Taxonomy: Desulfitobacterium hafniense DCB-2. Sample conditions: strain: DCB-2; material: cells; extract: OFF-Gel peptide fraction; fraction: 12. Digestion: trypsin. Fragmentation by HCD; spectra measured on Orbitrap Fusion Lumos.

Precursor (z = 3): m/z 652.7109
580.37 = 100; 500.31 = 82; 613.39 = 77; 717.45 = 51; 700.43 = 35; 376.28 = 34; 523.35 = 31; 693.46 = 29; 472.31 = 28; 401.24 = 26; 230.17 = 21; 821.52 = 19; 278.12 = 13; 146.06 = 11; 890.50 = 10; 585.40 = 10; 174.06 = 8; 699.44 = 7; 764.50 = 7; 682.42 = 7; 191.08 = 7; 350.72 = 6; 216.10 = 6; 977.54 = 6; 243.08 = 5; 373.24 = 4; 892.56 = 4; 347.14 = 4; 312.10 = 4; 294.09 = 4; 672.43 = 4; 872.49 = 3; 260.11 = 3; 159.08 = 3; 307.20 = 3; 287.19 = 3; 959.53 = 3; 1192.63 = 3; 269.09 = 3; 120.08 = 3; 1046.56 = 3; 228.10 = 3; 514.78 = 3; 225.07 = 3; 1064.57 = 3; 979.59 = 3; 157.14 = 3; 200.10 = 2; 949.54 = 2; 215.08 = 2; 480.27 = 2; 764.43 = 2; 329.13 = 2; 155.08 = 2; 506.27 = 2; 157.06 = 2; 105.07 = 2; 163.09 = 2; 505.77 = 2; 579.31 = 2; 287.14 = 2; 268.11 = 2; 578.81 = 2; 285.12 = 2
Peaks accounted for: 376.28 -> y1 +K[TMT6plex], 523.35 -> y2 +F, 580.37 -> y3 +G, 693.46 -> y4 +L, 764.50 -> y5 +A, 821.52 -> y6 +G, 892.56 -> y7 +A, 979.59 -> y8 +S, 287.19 -> b1 +[TMT6plex]-G, 401.24 -> b2 +N, 500.31 -> b3 +V, 613.39 -> b4 +I, 700.43 -> b5 +S, 890.50 -> b6 +W[Trp->Kynurenin], 977.54 -> b7 +S, 1064.57 -> b8 +S, 1192.63 -> b10 +AG, 682.42 -> b5-H2O, 872.49 -> b6-H2O, 959.53 -> b7-H2O, 1046.56 -> b8-H2O, 373.24 -> a2, 472.31 -> a3, 585.40 -> a4, 672.43 -> a5, 949.54 -> a7, 159.08 -> int SA, 200.10 -> int AGA, 216.10 -> int SAG, 260.11 -> int SW[Trp->Kynurenin]-H2O, 278.12 -> int SW[Trp->Kynurenin], 287.14 -> int SAGA, 120.08 -> immonium F, 230.17 -> tag ion
Possible peptides: {"[TMT6plex]-GNVISW[Trp->Kynurenin]SSAGALGFK[TMT6plex]": "90%"}
Mods: a TMT 6/10/11-plex tag on the N-terminus, oxidation to kynurenine on W6 and a TMT 6/10/11-plex tag on K15
Matched intensity: 79%
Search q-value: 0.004
From protein: Small ribosomal subunit protein uS11 (rpsK, B8G1Z2)